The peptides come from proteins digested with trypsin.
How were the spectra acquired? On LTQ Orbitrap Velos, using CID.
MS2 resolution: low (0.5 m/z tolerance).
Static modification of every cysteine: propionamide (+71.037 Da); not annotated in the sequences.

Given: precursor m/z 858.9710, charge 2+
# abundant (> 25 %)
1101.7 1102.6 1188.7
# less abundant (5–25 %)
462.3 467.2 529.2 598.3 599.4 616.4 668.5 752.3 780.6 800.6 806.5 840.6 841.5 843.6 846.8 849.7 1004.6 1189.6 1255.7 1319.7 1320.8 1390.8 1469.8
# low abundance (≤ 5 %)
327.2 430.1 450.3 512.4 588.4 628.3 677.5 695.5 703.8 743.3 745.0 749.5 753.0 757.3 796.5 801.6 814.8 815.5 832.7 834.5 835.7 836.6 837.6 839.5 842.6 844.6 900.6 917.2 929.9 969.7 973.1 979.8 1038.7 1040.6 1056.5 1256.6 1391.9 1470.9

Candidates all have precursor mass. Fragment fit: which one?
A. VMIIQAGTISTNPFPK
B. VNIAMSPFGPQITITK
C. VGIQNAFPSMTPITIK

B
Ion matches (b and y): 3 for A, 16 for B and 3 for C.

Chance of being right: 0.99
Peak labels:
  327.2 b3
  462.3 y4
  512.4 b5-NH3
  529.2 b5
  588.4 a6
  598.3 b6-H2O
  616.4 b6
  752.3 y14++
  800.6 y7
  801.6 y7 iso1
  839.5 y8-H2O
  1004.6 y9
  1101.7 y10
  1102.6 y10 iso1
  1188.7 y11
  1189.6 y11 iso1
  1255.7 b12
  1256.6 b12 iso1
  1319.7 y12
  1320.8 y12 iso1
  1390.8 y13
  1391.9 y13 iso1
  1469.8 b14
  1470.9 b14 iso1